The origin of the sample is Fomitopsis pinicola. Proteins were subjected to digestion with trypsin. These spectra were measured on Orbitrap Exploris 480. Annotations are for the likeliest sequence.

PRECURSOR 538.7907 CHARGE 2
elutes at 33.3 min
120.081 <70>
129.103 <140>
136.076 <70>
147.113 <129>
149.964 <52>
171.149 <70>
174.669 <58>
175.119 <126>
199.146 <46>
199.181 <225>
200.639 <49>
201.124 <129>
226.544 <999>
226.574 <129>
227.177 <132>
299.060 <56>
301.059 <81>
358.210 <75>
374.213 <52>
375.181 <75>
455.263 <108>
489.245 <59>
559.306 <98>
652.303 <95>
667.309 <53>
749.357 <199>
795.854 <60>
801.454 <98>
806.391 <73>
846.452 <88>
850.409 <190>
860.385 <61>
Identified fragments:
y1 175.119
y3 374.213
y4 489.245
y5 652.303
y6 749.357
y6^2 375.181
y7 850.409
b2 227.177
a2 199.181
imm. Y 136.076
Sequence: IITPYDAQR
Match confidence: near certain
Competing matches: nothing close
Molecular formula: C48H77N13O15 | Theoretical neutral mass: 1075.5662 Da | Error: +0.6 ppm | Explained intensity: 31% | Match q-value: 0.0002 | Observed mass: 1075.567 Da | Stretches of unproven order: A7-Q8